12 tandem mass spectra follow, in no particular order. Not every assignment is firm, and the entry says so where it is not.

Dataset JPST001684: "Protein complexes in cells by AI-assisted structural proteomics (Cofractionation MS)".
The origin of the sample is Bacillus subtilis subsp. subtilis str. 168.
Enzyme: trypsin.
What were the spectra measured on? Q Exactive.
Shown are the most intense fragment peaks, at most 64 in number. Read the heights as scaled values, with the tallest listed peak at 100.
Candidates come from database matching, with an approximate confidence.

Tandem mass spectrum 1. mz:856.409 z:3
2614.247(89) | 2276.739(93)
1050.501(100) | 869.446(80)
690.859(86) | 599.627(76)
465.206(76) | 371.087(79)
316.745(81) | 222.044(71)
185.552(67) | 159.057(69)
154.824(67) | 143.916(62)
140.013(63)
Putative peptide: unidentified

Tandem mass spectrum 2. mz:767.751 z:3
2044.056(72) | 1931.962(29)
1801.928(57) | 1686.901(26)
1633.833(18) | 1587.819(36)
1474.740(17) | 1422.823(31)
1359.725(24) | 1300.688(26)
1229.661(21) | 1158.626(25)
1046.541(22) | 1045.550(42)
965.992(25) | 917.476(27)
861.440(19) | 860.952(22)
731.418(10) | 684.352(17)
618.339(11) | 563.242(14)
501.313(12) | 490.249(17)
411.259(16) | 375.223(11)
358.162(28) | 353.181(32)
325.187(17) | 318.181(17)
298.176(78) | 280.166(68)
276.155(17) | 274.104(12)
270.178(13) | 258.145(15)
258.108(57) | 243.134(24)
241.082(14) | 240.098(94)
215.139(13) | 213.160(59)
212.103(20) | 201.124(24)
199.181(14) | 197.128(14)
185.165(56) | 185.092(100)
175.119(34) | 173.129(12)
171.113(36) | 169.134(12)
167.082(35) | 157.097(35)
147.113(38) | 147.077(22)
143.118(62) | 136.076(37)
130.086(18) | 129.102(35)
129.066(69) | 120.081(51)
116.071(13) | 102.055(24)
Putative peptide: VAPSILSADFAALGNE[+14.0157]IKDVEK (85%)
Peak annotations:
- 298.176: int. PSI
- 280.166: int. PSI-H2O
- 143.118: a2
- 120.081: immonium F
- 1045.550: y9
- 147.113: y1
- 171.113: b2
- 129.102: y1-H2O
- 917.476: y17 2+
- 1300.688: y12
- 1158.626: y10
- 102.055: immonium E
- 860.952: y16 2+
- 1229.661: y11
- 130.086: y1-NH3
- 1633.833: y15
- 276.155: y2
- 490.249: y4
- 411.259: int. PSIL
- 258.145: y2-H2O
- 274.104: int. SAD
- 375.223: y3
- 618.339: y5
- 731.418: y6

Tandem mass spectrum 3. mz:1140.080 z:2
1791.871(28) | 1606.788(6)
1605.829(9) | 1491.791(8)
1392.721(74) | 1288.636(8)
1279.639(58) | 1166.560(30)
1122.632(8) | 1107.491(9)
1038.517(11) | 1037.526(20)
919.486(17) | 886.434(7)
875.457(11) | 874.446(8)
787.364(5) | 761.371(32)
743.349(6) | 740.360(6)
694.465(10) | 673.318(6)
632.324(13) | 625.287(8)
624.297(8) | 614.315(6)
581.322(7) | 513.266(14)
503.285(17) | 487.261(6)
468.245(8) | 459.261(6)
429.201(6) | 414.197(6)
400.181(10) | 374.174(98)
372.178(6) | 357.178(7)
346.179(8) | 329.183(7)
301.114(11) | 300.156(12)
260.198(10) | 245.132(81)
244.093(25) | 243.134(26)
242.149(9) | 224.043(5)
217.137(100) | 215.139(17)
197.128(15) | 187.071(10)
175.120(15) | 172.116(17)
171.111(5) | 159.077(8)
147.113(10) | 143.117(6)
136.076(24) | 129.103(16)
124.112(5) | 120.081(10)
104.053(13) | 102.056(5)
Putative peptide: MIEIGENVLLEYIEENELK selected as M+1 (99%)
Peak annotations:
- 217.137: a2
- 374.174: b3
- 245.132: b2
- 1392.721: y11
- 1279.639: y10
- 761.371: y6
- 1166.560: y9
- 1791.871: y15
- 243.134: int. IE
- 244.093: int. EN
- 136.076: immonium Y
- 1037.526: y8
- 215.139: int. IE-CO
- 503.285: y4
- 129.103: y1-H2O
- 632.324: y5
- 104.053: immonium M
- 300.156: int. EIG
- 301.114: int. GEN
- 147.113: y1
- 400.181: int. GENV
- 187.071: int. GE
- 260.198: y2
- 1605.829: y13
- 874.446: y7
- 159.077: int. GE-CO
- 346.179: a3
- 1491.791: y12
- 357.178: int. NEL
- 886.434: b8
- 487.261: b4
- 372.178: int. IEE
- 743.349: y6-H2O
- 673.318: b6
- 429.201: int. EIGE
- 414.197: int. IGEN
- 143.117: int. IG-CO
- 614.315: y5-H2O
- 459.261: a4
- 102.056: immonium E
- 787.364: b7
- 171.111: int. IG

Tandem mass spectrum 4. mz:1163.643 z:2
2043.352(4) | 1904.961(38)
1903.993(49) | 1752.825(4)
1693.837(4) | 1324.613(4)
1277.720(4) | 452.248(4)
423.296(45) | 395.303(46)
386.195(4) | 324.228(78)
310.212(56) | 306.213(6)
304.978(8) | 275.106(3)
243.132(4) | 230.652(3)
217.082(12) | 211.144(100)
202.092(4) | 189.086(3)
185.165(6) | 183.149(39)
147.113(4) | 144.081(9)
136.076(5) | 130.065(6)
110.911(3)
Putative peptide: LPLVPLTE[+14.0157]DERLSLSSTISEL (10%) or LPLVPLTEDE[+14.0157]RLSLSSTISEL (10%) or LPLVPLTEDER[+14.0157]LSLSSTISEL (10%) or LPLVPLTED[+14.0157]ERLSLSSTISEL (5%)
The site of the modification is ambiguous.
Peak annotations (top candidate):
- 211.144: b2
- 324.228: b3
- 310.212: int. PLV
- 1903.993: y17
- 395.303: a4
- 423.296: b4
- 183.149: a2
- 217.082: int. SE
- 306.213: b3-H2O
- 243.132: y2-H2O
- 1693.837: y15
- 1277.720: b11
- 189.086: int. ST

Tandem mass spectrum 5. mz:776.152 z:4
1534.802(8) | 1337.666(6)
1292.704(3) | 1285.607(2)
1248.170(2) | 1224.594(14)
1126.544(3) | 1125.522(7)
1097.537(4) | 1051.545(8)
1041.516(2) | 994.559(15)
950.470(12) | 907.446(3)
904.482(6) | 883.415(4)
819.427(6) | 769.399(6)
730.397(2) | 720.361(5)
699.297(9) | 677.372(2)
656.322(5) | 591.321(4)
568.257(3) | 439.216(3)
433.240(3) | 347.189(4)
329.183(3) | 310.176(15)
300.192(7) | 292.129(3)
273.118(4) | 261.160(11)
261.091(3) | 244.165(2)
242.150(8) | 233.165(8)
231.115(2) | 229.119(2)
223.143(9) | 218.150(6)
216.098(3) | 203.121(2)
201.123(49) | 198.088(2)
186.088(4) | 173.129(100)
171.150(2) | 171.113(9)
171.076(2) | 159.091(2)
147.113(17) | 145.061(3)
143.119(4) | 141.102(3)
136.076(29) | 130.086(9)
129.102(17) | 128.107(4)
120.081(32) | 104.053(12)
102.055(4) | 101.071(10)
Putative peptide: QSIVLYGSQAQSKLLNFSHDM[+15.9949]INHVQK (50%) or SLSEEIRQHVLENLDFYLGQLADNVAK (15%)
More than one peptide fits the precursor and some of the fragments.
Peak annotations (top candidate):
- 120.081: immonium F
- 136.076: immonium Y
- 147.113: y1
- 129.102: y1-H2O
- 1224.594: y10
- 104.053: immonium M
- 101.071: a1
- 130.086: y1-NH3
- 1051.545: b19 2+
- 300.192: int. SIV
- 1337.666: y23 2+
- 273.118: int. GSQ
- 216.098: b2
- 329.183: b3
- 198.088: b2-H2O

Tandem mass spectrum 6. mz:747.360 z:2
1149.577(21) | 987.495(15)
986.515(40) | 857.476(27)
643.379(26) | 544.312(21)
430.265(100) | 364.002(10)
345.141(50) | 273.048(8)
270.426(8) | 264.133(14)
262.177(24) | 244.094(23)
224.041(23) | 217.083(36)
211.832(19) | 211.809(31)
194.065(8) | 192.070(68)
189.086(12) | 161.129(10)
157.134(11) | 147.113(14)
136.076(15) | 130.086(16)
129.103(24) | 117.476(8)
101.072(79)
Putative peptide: unidentified

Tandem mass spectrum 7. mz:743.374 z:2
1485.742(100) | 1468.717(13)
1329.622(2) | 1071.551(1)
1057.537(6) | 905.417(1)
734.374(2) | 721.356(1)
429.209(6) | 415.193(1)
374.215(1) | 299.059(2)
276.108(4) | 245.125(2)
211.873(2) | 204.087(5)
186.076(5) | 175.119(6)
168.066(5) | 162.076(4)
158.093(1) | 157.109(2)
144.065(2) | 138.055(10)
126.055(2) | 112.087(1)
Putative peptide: RE[+14.0157]EPQQQNTVSR (20%) or REE[+14.0157]PQQQNTVSR (20%)
The site of the modification is ambiguous.
Peak annotations (top candidate):
- 1485.742: precursor
- 1057.537: y9
- 429.209: b3
- 175.119: y1
- 1329.622: y11
- 245.125: y2-NH3
- 157.109: y1-H2O
- 734.374: precursor-H2O 2+
- 112.087: immonium R-NH3
- 158.093: y1-NH3

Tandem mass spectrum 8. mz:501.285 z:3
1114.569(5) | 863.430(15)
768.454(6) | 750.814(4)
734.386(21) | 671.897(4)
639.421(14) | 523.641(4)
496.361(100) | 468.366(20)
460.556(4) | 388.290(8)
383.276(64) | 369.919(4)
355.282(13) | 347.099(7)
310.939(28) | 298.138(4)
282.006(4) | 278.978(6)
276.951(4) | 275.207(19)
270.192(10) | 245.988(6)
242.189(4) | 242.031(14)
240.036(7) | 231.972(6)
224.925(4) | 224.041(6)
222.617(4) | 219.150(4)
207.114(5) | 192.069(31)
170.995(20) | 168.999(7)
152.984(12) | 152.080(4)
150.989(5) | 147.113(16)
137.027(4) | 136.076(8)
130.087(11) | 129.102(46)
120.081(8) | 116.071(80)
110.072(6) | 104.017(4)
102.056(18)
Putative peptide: RLLIE[+14.0157]EGC[+71.0371]DIKK (40%)
Peak annotations:
- 496.361: b4
- 383.276: b3
- 129.102: y1-H2O
- 734.386: y6
- 468.366: a4
- 275.207: y2
- 102.056: immonium E
- 147.113: y1
- 863.430: y7
- 639.421: b5
- 355.282: a3
- 130.087: y1-NH3
- 270.192: b2
- 388.290: y3
- 347.099: int. GC[+71.0371]D
- 768.454: b6
- 1114.569: b9
- 242.189: int. IK

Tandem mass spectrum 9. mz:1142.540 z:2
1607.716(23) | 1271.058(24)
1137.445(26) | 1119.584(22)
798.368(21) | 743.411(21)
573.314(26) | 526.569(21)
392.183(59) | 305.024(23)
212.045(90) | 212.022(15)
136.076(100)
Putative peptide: IDYLTADEEDNYVVAQANAR[+14.0157] (35%)
Peak annotations:
- 136.076: immonium Y
- 392.183: b3
- 573.314: y5
- 1607.716: y14
- 1119.584: y10
- 743.411: y7

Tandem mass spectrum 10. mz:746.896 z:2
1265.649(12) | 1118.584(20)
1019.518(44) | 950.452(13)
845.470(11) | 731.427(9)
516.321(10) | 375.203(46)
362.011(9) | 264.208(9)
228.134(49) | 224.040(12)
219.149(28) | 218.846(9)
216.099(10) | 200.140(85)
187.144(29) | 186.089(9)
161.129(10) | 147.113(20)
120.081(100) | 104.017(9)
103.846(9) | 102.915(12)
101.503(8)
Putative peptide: NLFVC[+71.0371]NSQE[+14.0157]ILK (35%)
Peak annotations:
- 120.081: immonium F
- 200.140: a2
- 228.134: b2
- 375.203: b3
- 1019.518: y8
- 147.113: y1
- 1118.584: y9
- 1265.649: y10
- 845.470: y7
- 216.099: int. SQ
- 731.427: y6

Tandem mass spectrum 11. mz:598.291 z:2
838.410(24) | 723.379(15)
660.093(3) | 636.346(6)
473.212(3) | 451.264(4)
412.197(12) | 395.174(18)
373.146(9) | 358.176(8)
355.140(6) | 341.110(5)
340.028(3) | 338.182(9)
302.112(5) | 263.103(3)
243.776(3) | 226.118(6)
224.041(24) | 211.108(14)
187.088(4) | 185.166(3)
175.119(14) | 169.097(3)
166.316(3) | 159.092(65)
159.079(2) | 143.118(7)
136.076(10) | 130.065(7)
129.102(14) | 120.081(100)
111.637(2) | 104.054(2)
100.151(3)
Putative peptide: LN[-17.0265]FDSNALYR (75%)
Peak annotations:
- 120.081: immonium F
- 838.410: y7
- 723.379: y6
- 211.108: b2
- 175.119: y1
- 136.076: immonium Y
- 338.182: y2
- 358.176: b3
- 636.346: y5
- 451.264: y3
- 263.103: int. FD

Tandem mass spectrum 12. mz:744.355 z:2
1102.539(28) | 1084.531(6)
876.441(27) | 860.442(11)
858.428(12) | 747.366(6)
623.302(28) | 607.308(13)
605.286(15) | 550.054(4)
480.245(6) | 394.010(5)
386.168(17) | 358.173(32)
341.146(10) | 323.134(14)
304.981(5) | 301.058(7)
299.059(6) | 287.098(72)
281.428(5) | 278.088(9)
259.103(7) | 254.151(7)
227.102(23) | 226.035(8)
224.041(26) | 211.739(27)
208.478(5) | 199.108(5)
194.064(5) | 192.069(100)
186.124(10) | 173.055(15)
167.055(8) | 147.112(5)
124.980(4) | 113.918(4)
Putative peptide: GDNVPEP[+15.9949]GVPESFK (35%)
Peak annotations:
- 287.098: b3
- 358.173: a4
- 1102.539: y10
- 876.441: y8
- 386.168: b4
- 173.055: b2
- 607.308: y5
- 858.428: y8-H2O
- 259.103: a3
- 254.151: int. GVP
- 1084.531: y10-H2O
- 147.112: y1